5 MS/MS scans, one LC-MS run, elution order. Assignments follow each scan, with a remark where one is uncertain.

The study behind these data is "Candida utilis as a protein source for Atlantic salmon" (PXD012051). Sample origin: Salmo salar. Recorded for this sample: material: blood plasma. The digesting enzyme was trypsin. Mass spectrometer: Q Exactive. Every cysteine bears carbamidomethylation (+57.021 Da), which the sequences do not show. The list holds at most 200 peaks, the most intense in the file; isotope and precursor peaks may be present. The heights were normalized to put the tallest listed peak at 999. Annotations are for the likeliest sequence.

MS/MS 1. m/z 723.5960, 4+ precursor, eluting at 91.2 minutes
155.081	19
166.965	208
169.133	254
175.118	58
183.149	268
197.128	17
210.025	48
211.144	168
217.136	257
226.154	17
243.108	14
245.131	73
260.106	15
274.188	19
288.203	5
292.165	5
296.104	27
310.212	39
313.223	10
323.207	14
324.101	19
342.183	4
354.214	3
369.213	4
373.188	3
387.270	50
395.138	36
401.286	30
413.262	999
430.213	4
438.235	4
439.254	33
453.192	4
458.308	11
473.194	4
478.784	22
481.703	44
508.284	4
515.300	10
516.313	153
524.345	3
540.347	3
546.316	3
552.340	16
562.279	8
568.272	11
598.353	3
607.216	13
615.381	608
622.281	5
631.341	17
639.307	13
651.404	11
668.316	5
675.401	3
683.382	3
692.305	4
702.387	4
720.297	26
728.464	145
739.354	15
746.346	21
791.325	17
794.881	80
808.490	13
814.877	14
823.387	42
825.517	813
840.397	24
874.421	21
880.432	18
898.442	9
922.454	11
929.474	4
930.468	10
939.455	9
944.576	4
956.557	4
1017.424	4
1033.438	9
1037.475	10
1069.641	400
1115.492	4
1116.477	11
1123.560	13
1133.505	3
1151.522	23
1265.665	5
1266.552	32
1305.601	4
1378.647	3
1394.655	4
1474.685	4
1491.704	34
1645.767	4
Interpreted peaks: y1 175.118, y2 288.203, y3 401.286, y4 516.313, y5 631.341, y7 874.421, y8 1037.475, y9 1151.522, y10 1266.552, y11 1394.655, y12 1491.704, y12(2+) 746.346, y13(2+) 794.881, y14 1645.767, y14(2+) 823.387, y16(2+) 929.474, b2 324.101, b3 395.138, b5 607.216, b6 720.297, b7 791.325, b10 1033.438, y9-H2O 1133.505, y12-NH3 1474.685, y14-NH3(2+) 814.877, b11-NH3 1115.492, a2 296.104, a6 692.305
What it could be:
1. CYAPDIANGAVIGPPKDNYNEDDILR with an M+1 precursor (75%)
2. CYAPDIAN[Deamidated]GAVIGPPKDNYNEDDILR (15%)

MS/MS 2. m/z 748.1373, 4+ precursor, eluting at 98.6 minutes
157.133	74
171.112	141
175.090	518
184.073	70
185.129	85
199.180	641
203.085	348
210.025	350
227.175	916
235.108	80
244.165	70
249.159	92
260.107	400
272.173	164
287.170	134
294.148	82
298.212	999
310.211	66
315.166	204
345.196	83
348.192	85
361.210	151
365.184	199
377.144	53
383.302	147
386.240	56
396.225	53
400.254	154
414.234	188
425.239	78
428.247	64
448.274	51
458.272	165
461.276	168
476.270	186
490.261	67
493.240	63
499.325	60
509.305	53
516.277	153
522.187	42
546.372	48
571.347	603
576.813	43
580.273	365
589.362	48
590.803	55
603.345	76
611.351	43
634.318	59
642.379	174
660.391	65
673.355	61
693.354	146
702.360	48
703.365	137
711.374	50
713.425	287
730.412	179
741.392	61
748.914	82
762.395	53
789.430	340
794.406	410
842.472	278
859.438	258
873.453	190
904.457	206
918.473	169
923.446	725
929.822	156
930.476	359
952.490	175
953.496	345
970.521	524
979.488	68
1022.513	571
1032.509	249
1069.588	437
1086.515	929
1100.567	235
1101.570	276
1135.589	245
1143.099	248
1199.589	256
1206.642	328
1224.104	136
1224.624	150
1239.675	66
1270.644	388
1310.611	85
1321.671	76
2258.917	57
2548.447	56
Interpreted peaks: y4 476.270, y5 589.362, y6 660.391, y7 789.430, y8 904.457, y10(2+) 590.803, y21(2+) 1224.104, y25(3+) 929.822, y26(3+) 953.496, b2 203.085, b3 260.107, y5-H2O 571.347, y6-H2O 642.379, y12-NH3 1321.671, a2 175.090
What it could be:
1. MAGLGLYGHYVRPHVGTYLDEAITS[Formyl]IK (20%)
2. MAGLGLYGHYVRPHVGTYLDEAIT[Formyl]SIK (10%)
3. MAGLGLYGHYVRPHVGTYLDEAITSIK[Formyl] (5%)

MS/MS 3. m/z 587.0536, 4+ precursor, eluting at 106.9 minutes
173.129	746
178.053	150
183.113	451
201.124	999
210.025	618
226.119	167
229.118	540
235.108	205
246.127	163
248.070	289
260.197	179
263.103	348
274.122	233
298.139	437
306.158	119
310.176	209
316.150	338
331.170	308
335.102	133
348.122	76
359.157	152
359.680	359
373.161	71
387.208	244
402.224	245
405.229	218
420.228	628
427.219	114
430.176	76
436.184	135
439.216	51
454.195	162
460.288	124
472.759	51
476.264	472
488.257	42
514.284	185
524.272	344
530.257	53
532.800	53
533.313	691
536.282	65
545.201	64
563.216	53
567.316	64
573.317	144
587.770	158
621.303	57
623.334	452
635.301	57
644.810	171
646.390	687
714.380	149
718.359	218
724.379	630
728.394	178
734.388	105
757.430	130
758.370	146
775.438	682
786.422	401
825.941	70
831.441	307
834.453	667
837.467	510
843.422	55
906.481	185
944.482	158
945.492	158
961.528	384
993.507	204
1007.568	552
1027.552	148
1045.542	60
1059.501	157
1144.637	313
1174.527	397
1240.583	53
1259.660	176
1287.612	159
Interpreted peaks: y2 306.158, y3 405.229, y4 476.264, y5 623.334, y6 724.379, y7 837.467, y9 1007.568, y10 1144.637, y11 1259.660, y15(2+) 834.453, b2 229.118, b3 316.150, b5 563.216, y13-H2O(2+) 728.394, y15-NH3(2+) 825.941, b3-H2O 298.139, b5-H2O 545.201, a2 201.124, internal SCS 335.102, internal PTID 427.219, internal PPTID 524.272, internal PTIDHG 621.303
What it could be:
1. EVSCSIPPTIDHGIITFAVMR with an M+2 precursor (99%)

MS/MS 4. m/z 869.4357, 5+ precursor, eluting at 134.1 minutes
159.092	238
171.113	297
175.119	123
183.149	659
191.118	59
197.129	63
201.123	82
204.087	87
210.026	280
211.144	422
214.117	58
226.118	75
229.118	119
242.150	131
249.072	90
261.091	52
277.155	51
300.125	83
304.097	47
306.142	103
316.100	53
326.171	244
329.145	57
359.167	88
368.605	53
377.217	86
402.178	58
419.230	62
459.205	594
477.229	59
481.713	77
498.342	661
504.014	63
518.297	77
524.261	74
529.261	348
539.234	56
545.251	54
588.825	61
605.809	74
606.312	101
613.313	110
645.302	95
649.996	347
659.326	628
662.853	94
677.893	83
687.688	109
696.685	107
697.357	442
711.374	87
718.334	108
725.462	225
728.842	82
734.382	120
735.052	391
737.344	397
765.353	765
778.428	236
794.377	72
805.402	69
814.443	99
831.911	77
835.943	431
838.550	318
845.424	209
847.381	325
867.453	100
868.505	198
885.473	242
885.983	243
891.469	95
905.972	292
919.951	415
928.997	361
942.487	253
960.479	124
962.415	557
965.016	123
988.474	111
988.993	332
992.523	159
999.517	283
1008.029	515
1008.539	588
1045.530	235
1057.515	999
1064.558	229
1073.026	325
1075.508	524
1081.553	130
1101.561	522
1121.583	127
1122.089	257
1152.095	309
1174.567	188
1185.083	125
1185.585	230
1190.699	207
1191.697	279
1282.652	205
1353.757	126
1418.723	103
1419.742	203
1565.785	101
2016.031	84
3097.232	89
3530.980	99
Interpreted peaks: y1 175.119, y4 498.342, y6 725.462, y7 838.550, y10 1190.699, y11 1353.757, y13(2+) 778.428, y14(2+) 835.943, y15(2+) 885.473, y16(2+) 928.997, y18(2+) 1008.029, y19(2+) 1064.558, y21(2+) 1121.583, b6 645.302, b8 847.381, b9 962.415, b9(2+) 481.713, b10 1075.508, b11 1174.567, b14(2+) 737.344, b17(2+) 919.951, y18-NH3(2+) 999.517, b10-H2O(2+) 529.261, b14-NH3(2+) 728.842, internal HYT 402.178, y18(2+)+i 1008.539, y21(2+)+i 1122.089, y10+i 1191.697
What it could be:
1. ATTAHYTTDIVNNAFFAMEGGISASVDTTYSHQINIPILR with an M+3 precursor (99%)

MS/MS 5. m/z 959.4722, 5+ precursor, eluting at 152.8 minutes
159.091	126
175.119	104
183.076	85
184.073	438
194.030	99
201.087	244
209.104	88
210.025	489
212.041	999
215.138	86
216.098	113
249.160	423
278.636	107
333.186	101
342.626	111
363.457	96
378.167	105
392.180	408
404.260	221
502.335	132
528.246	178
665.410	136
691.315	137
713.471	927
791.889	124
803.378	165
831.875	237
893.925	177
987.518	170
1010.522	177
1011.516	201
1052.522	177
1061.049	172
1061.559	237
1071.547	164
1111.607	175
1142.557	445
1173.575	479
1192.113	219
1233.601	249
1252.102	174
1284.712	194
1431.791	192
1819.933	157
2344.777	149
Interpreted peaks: y1 175.119, y4 502.335, y5 665.410, y8 1010.522, y9 1173.575, y21(2+) 1252.102, b2 216.098, b15(2+) 893.925, y18-H2O(2+) 1071.547, W immonium 159.091, y8+i 1011.516
What it could be:
1. NTNNNEYNRLPWNVGLLNYETIAEETVSKEIYEDTYTLLR with an M+1 precursor (35%)
2. NTNNNEYNRLPWNVGLLN[Deamidated]YETIAEETVSKEIYEDTYTLLR (10%)